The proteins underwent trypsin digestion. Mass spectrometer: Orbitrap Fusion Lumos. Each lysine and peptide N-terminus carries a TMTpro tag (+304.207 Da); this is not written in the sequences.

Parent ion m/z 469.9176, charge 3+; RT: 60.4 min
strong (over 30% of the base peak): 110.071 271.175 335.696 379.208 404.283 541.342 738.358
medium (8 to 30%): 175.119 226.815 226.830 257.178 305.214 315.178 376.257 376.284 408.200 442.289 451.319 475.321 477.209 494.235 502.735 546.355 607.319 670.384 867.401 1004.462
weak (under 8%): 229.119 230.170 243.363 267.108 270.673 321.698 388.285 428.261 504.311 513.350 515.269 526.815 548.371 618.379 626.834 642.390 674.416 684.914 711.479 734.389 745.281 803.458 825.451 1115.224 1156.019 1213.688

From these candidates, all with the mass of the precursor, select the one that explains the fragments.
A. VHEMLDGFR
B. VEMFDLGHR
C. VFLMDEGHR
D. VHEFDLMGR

A. b and y ions that find a matching peak: 14 for A, 4 for B, 4 for C and 10 for D.

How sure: very strong
Assigned peaks:
- y1, 175.119
- y3, 379.208
- y4, 494.235
- y5, 607.319
- y6, 738.358
- y7, 867.401
- y8, 1004.462
- y8²⁺, 502.735
- b1, 404.283
- b2, 541.342
- b2²⁺, 271.175
- b3, 670.384
- b3²⁺, 335.696
- b6²⁺, 515.269
- y4-NH3, 477.209
- a1, 376.284
- a2, 513.350
- a3, 642.390
- LD internal, 229.119
- HE internal, 267.108
- imm H, 110.071
- cleaved tag, 305.214